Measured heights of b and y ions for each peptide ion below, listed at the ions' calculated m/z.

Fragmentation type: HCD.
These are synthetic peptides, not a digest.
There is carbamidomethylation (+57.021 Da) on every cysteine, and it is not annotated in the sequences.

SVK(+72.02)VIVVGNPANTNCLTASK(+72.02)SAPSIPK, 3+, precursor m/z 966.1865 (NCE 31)
- [147.113, 4932] = y1
- [244.166, 10000] = y2
- [300.192, 971] = b5 2+
- [357.250, 542] = y3
- [387.224, 3875] = b3
- [399.260, 833] = b7 2+
- [444.282, 235] = y4
- [484.792, 258] = b9 2+
- [533.319, 39] = b10 2+
- [541.334, 3726] = y5
- [612.372, 1284] = y6
- [676.383, 233] = b13 2+
- [698.445, 1368] = b6
- [699.404, 1860] = y7
- [716.379, 132] = y13 2+
- [797.513, 389] = b7
- [823.925, 163] = y15 2+
- [854.535, 188] = b8
- [869.961, 349] = b16 2+
- [880.946, 604] = y16 2+
- [899.520, 591] = y8
- [968.578, 258] = b9
- [986.552, 1084] = y9
- [1057.589, 703] = y10
- [1100.057, 241] = y21 2+
- [1158.636, 1327] = y11
- [1206.134, 143] = y23 2+
- [1255.668, 54] = y24 2+
- [1271.721, 94] = y12
- [1545.794, 31] = y14
- [1738.916, 72] = b16
- [1760.885, 27] = y16

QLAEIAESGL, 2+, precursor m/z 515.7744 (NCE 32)
- [132.102, 10000] = y1
- [189.123, 8286] = y2
- [242.150, 3484] = b2
- [276.155, 4370] = y3
- [313.187, 1054] = b3
- [405.198, 511] = y4
- [442.230, 3525] = b4
- [555.314, 2167] = b5
- [626.351, 598] = b6
- [755.393, 893] = b7
- [842.425, 805] = b8
- [899.447, 2140] = b9

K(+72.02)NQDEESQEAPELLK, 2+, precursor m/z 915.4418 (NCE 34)
- [147.113, 1958] = y1
- [260.197, 1152] = y2
- [315.166, 5972] = b2
- [373.281, 1957] = y3
- [443.225, 2269] = b3
- [558.252, 944] = b4
- [599.376, 10000] = y5
- [670.413, 5059] = y6
- [687.294, 1250] = b5
- [799.456, 1985] = y7
- [1014.547, 4407] = y9
- [1143.589, 2434] = y10
- [1272.632, 1772] = y11
- [1387.659, 2874] = y12

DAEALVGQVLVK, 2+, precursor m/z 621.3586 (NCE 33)
- [147.113, 2092] = y1
- [187.071, 6836] = b2
- [246.181, 1631] = y2
- [316.114, 7314] = b3
- [359.265, 2218] = y3
- [371.745, 203] = y7 2+
- [387.151, 7056] = b4
- [458.334, 1050] = y4
- [500.235, 2189] = b5
- [586.392, 396] = y5
- [599.304, 602] = b6
- [643.414, 10000] = y6
- [742.482, 8599] = y7
- [784.384, 142] = b8
- [855.566, 4539] = y8
- [883.452, 223] = b9
- [926.603, 3950] = y9
- [1055.646, 622] = y10

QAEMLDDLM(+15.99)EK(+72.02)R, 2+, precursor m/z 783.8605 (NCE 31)
- [175.119, 5513] = y1
- [200.103, 7148] = b2
- [329.146, 8691] = b3
- [375.235, 3394] = y2
- [440.216, 279] = y6 2+
- [460.186, 1030] = b4
- [497.729, 254] = y7 2+
- [504.278, 3271] = y3
- [554.271, 500] = y8 2+
- [573.270, 542] = b5
- [619.791, 302] = y9 2+
- [651.313, 3110] = y4
- [684.313, 63] = y10 2+
- [688.297, 248] = b6
- [764.397, 4016] = y5
- [803.324, 29] = b7
- [879.424, 4844] = y6
- [916.408, 86] = b8
- [994.451, 10000] = y7
- [1107.535, 6426] = y8
- [1238.576, 3088] = y9
- [1367.618, 2888] = y10
- [1438.655, 258] = y11

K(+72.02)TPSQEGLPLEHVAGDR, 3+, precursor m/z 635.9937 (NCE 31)
- [175.119, 3657] = y1
- [259.140, 110] = y5 2+
- [290.146, 99] = y2
- [302.171, 6187] = b2
- [307.661, 68] = b5 2+
- [327.670, 1603] = y6 2+
- [347.167, 1365] = y3
- [372.182, 311] = b6 2+
- [392.191, 80] = y7 2+
- [399.224, 209] = b3
- [418.204, 3264] = y4
- [448.733, 524] = y8 2+
- [457.235, 247] = b8 2+
- [497.259, 5977] = y9 2+
- [517.273, 2527] = y5
- [553.801, 406] = y10 2+
- [582.312, 1891] = y11 2+
- [626.825, 886] = b11 2+
- [646.833, 860] = y12 2+
- [654.332, 2634] = y6
- [710.863, 435] = y13 2+
- [754.379, 1625] = y14 2+
- [783.374, 2094] = y7
- [800.378, 400] = b7
- [802.905, 7378] = y15 2+
- [808.918, 29] = b15 2+
- [866.431, 90] = b16 2+
- [896.458, 1048] = y8
- [913.463, 489] = b8
- [993.511, 10000] = y9
- [1106.595, 614] = y10
- [1123.599, 104] = b10
- [1163.617, 973] = y11
- [1252.642, 43] = b11
- [1292.659, 539] = y12
- [1420.718, 437] = y13
- [1507.750, 125] = y14

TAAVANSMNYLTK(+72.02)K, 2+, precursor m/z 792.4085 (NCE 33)
- [147.113, 1311] = y1
- [173.092, 6753] = b2
- [244.129, 10000] = b3
- [343.198, 1642] = b4
- [347.229, 2561] = y2
- [414.235, 425] = b5
- [448.277, 3391] = y3
- [561.361, 1511] = y4
- [724.424, 853] = y5
- [838.467, 1667] = y6
- [969.507, 1335] = y7
- [1056.539, 2363] = y8
- [1170.582, 3794] = y9
- [1241.620, 5054] = y10
- [1340.688, 959] = y11
- [1411.725, 439] = y12

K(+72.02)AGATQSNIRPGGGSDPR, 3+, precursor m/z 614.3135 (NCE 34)
- [175.119, 1730] = y1
- [272.172, 10000] = y2
- [315.166, 118] = b6 2+
- [329.182, 1151] = b3
- [400.219, 195] = b4
- [563.292, 94] = y11 2+
- [721.361, 102] = y14 2+
- [785.384, 598] = b16 2+
- [785.390, 598] = y16 2+
- [820.909, 156] = y17 2+